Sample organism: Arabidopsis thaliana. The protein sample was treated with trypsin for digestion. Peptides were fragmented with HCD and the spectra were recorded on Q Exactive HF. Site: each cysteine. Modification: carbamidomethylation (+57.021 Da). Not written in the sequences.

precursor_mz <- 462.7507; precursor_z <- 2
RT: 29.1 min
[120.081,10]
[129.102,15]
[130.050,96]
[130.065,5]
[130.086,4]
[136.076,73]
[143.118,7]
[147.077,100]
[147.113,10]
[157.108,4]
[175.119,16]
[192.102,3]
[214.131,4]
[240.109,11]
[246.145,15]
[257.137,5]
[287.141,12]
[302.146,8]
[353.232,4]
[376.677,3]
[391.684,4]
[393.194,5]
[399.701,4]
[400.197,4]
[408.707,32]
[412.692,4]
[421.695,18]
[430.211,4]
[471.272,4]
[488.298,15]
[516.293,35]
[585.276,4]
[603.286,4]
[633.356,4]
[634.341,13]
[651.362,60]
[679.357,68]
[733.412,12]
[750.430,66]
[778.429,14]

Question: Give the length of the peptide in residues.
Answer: Residue count: 7.

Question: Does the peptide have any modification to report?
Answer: None.

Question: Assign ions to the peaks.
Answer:
y1-NH3: 130.050
Imm-Y: 136.076
y1: 147.077
y2: 246.145
b3: 353.232
a4: 488.298
b4: 516.293
a5: 651.362
b5: 679.357
a6: 750.430
b6: 778.429

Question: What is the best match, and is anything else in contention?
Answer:
#1 RPVYYVQ - 90%

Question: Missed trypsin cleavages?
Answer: None were missed.

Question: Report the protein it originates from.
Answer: Late embryogenesis abundant protein LEA-2 subgroup domain-containing protein (C24_LOCUS3711, A0A5S9WPI9), residues 23 to 29 (not unique: other genes encoding it, 2).

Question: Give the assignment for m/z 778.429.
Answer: The m/z 778.429 peak is b6, meaning the first 6 residues (RPVYYV), charge 1+.

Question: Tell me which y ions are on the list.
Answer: y1 and y2.